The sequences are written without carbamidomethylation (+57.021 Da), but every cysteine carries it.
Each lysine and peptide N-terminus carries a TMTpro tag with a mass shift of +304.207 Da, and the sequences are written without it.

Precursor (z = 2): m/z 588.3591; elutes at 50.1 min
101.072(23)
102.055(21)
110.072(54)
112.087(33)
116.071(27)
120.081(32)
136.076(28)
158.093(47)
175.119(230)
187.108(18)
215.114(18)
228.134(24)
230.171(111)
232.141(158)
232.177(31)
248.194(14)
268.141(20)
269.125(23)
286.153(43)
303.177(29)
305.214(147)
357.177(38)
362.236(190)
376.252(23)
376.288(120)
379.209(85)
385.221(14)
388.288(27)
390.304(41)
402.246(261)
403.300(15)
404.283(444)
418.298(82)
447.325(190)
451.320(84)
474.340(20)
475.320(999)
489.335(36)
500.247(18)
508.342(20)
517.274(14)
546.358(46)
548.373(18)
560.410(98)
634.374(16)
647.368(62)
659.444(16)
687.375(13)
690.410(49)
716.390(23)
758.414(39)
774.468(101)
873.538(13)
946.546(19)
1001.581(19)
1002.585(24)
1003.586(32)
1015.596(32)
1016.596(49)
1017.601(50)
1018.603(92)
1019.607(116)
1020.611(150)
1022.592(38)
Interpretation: IAGLDVQR - 99%
Modified residues: only the fixed ones
Mass error: +3.6 ppm
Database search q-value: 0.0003
Neutral mass: 1174.704 Da
Residues the ladder does not order: none
Peak annotations: y3 (402.25) | y1 (175.12) | cleaved tag (305.21) | b5 (774.47) | b1 (418.30) | y1-NH3 (158.09) | b3 (546.36) | y2-NH3 (286.15) | a1 (390.30) | y7 (758.41) | internal AGLD (357.18) | b2 (489.34) | imm(R-NH3) (112.09) | y2 (303.18) | imm(Q) (101.07) | y4-NH3 (500.25) | b4 (659.44) | y4 (517.27) | y3-NH3 (385.22) | y6 (687.38) | b6 (873.54)

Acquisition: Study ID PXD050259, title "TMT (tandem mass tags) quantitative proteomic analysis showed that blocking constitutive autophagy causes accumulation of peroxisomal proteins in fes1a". Sample origin: Arabidopsis thaliana. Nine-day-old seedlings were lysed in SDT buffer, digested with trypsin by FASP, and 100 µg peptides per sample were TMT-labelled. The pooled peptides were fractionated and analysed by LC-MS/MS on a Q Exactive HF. Sample details: material: seedlings; medium: MS solid medium. The sample was digested using trypsin. Setup: Q Exactive HF, HCD.